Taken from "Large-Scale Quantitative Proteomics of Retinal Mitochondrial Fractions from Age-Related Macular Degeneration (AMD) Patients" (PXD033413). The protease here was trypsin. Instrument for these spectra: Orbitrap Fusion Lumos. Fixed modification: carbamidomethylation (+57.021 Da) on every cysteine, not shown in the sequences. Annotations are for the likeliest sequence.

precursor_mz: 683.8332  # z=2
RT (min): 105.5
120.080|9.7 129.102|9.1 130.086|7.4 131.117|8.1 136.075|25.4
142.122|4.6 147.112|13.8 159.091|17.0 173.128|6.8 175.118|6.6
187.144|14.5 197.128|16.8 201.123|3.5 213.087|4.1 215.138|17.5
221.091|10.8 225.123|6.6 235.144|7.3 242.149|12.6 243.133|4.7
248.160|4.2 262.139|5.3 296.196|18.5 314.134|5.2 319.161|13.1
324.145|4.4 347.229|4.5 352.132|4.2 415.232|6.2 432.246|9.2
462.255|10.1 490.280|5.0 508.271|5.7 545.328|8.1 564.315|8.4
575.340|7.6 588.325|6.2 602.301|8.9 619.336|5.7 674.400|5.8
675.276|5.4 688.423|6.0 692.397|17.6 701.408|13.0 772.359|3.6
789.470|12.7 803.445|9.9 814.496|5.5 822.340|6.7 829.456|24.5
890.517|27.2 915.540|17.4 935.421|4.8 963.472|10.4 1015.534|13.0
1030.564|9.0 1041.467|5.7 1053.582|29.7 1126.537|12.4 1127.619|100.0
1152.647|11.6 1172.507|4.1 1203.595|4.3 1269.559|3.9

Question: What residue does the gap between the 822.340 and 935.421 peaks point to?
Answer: The gap is 113.081, which matches leucine or isoleucine (L/I), residue mass 113.084.

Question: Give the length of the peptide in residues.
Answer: The peptide has 11 residues.

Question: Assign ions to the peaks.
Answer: 147.112: y1, 262.139: y2, 319.161: y3, 432.246: y4, 545.328: y5, 692.397: y6, 829.456: y7, 415.232: y7++, 1015.534: y8, 508.271: y8++, 1203.595: y10, 602.301: y10++, 221.091: b2, 352.132: b3, 675.276: b5, 822.340: b6, 935.421: b7, 129.102: y1-H2O, 130.086: y1-NH3, 120.080: immonium F, 136.075: immonium Y, 159.091: immonium W

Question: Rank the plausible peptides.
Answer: YGMWHFLLGDK
Estimated probability: 99%
Alternative assignments: none

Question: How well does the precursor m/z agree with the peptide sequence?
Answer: theoretical_mz=683.8343; error=-1.6 ppm.